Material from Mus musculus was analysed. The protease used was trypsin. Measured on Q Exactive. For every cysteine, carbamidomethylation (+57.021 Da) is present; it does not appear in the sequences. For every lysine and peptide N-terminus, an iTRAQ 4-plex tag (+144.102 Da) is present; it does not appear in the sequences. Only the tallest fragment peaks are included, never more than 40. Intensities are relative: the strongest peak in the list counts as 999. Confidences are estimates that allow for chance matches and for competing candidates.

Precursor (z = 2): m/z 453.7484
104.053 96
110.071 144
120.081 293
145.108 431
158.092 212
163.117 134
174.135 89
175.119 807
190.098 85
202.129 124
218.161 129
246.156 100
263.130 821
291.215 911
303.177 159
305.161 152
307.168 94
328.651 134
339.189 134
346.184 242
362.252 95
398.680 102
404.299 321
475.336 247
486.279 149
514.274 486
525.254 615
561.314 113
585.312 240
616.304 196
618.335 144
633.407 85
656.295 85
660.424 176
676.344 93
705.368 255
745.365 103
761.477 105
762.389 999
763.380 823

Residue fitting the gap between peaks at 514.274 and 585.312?
The gap equals 71.038 and corresponds to alanine (A), which has a residue mass of 71.037.

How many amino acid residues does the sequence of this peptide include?
The peptide has 8 residues.

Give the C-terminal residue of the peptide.
Residue: arginine (R).

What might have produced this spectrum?
1. GSGPAAFR | high

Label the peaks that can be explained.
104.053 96 ?
110.071 144 ?
120.081 293 F immonium
145.108 431 tag ion
158.092 212 y1-NH3
163.117 134 ?
174.135 89 a1
175.119 807 y1
190.098 85 ?
202.129 124 b1
218.161 129 ?
246.156 100 ?
263.130 821 ?
291.215 911 ?
303.177 159 ?
305.161 152 y2-NH3
307.168 94 ?
328.651 134 ?
339.189 134 ?
346.184 242 b3
362.252 95 ?
398.680 102 ?
404.299 321 ?
475.336 247 ?
486.279 149 a5
514.274 486 b5
525.254 615 ?
561.314 113 y5
585.312 240 b6
616.304 196 ?
618.335 144 y6
633.407 85 ?
656.295 85 ?
660.424 176 ?
676.344 93 ?
705.368 255 y7
745.365 103 ?
761.477 105 ?
762.389 999 ?
763.380 823 ?

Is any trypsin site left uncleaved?
No missed sites.